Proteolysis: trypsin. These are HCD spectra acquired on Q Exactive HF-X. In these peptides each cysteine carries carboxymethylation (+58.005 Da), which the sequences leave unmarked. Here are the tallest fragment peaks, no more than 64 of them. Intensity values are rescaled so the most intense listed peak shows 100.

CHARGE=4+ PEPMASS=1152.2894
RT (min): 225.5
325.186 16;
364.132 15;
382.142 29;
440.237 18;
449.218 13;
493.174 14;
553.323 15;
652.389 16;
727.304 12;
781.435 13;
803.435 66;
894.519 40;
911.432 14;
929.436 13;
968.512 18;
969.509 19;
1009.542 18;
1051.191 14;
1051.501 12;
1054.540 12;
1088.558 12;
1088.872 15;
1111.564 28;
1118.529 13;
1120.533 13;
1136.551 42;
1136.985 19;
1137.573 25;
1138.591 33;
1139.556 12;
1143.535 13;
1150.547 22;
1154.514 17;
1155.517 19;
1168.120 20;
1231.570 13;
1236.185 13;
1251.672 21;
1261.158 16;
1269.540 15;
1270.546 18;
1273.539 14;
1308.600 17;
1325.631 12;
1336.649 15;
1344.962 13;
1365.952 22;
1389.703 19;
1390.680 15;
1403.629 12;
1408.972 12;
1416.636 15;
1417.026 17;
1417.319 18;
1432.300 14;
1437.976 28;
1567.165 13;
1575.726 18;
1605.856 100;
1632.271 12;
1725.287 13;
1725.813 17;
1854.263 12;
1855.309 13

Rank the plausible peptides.
M(ox)FSEGDACELWIDEKEQWLNNM(ox)QIPEKLEDLEVIQHR - 99%

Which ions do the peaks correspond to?
364.132 is b3-H2O, 382.142 is b3, 440.237 is y3, 493.174 is b4-H2O, 553.323 is y4, 652.389 is y5, 781.435 is y6, 803.435 is y13 2+, 894.519 is y7, 969.509 is y23 3+, 1009.542 is y8, 1054.540 is y17 2+, 1088.558 is y26 3+, 1111.564 is y18 2+, 1138.591 is y9, 1168.120 is y19 2+, 1251.672 is y10, 1261.158 is y20 2+, 1389.703 is y22 2+, 1432.300 is b35 3+, 1605.856 is y13

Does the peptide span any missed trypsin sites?
Number missed: 2, directly after K15 and K27.

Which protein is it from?
Spectrin beta chain (SPTBN1, U3CSG0, Callithrix jacchus), residues 854 to 890.